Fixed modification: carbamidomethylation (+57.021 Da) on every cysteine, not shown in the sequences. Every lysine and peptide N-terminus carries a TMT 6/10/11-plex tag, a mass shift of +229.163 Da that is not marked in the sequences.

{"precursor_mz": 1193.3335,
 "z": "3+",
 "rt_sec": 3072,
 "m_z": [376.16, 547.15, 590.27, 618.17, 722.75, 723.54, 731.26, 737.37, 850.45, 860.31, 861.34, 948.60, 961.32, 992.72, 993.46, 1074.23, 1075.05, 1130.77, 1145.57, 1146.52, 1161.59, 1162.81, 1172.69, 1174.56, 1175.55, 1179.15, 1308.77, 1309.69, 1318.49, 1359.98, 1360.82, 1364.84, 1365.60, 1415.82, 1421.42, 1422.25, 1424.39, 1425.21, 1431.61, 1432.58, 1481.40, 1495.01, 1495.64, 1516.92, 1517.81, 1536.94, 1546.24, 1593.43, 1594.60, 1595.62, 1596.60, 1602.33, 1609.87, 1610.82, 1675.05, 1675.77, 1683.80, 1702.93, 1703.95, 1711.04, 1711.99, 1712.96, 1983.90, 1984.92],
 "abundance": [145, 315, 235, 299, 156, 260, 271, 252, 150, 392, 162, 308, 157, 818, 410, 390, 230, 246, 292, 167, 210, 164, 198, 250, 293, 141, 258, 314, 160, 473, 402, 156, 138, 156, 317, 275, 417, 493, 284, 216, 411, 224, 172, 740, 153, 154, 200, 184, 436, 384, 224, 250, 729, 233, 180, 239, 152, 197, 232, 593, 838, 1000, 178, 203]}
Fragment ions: 376.16 -> y1+ +K, 590.27 -> y3+ +TL, 737.37 -> y4+ +F, 850.45 -> y5+ +L, 1174.56 -> y8+ +PNL, 722.75 -> y10++ +RN, 992.72 -> y15++, 1074.23 -> y16++ +Y, 1130.77 -> y17++ +L, 1309.69 -> y20++ +TQQ, 1359.98 -> y21++ +T, 1424.39 -> y22++ +E, 1609.87 -> y26++, 547.15 -> b3+ +MGE, 618.17 -> b4+ +A, 731.26 -> b5+ +I, 860.31 -> b6+ +E, 961.32 -> b7+ +T, 1318.49 -> b10+ +TQQ, 1431.61 -> b11+ +L, 1594.60 -> b12+ +Y, 1145.57 -> b18++, 1364.84 -> b22++, 1421.42 -> b23++ +L, 1495.01 -> b24++ +F, 1602.33 -> b26++ +TL, 861.34 -> b6+ iso1, 1432.58 -> b11+ iso1, 1595.62 -> b12+ iso1
Best match: MGEAIETTQQLYPSLLERNPNLLFTLK
P(correct): 0.99
Theoretical neutral mass: 3576.9631 Da; Share of listed intensity explained: 46%; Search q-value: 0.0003; Protein: Ran-binding protein 9 (RANBP9, Q96S59); Protein's organism: Homo sapiens; Measured neutral mass: 3576.979 Da

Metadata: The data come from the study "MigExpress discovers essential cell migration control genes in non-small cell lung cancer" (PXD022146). Taxonomy: Homo sapiens. Sample details: material: cultured cells (cell lysate); medium: RPMI with 10% FBS. Enzymatic digestion was performed using trypsin. Setup: Orbitrap Fusion Lumos, CID. Fragment m/z values are accurate only to about 0.5.